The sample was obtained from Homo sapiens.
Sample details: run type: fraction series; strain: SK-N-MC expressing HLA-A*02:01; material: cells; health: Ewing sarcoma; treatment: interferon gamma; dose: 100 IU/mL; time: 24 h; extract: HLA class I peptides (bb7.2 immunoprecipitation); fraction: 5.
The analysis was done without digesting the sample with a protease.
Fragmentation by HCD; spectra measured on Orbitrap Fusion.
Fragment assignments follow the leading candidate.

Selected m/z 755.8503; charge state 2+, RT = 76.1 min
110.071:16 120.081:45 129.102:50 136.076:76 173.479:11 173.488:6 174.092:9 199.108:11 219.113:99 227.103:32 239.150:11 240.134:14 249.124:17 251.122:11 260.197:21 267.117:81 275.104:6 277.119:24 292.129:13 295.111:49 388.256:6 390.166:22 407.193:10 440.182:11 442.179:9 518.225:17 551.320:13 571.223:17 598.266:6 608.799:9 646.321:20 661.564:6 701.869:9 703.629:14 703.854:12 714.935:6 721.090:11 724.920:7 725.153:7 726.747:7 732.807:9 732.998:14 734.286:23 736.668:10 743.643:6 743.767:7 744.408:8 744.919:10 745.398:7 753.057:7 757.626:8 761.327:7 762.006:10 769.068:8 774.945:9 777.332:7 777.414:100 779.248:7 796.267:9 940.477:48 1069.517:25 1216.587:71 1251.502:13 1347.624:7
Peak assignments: 120.08 imm F | 136.08 imm Y | 199.11 int(PE-CO) | 227.10 int(PE) | 249.12 int(FE-CO) | 260.20 y(2) | 267.12 a(2) | 277.12 int(FE) | 292.13 int(YQ) | 295.11 b(2) | 388.26 y(3) | 390.17 int(EYP) | 440.18 int(FEY) | 442.18 b(3) | 518.23 int(PEYQ) | 551.32 y(4) | 571.22 b(4) | 608.80 y(9)²⁺ | 646.32 int(PEYQK) | 734.29 b(5) | 777.41 y(6) | 940.48 y(7) | 1069.52 y(8) | 1216.59 y(9) | 1251.50 b(9) | 1347.62 y(10)
First choice: YMFEYPEYQKI
Confidence: confident
Formula: C73H99N13O20S | Calculated monoisotopic mass: 1509.6850 Da | Mass error: +0.7 ppm | Explained intensity: 62% | Cleavages seen: 8 of 10 | From protein: GPI inositol-deacylase (PGAP1, Q75T13) | Residues: 41-51 | Measured neutral mass: 1509.686 Da | Residues whose order the peaks leave open: P6-E7, K10-I11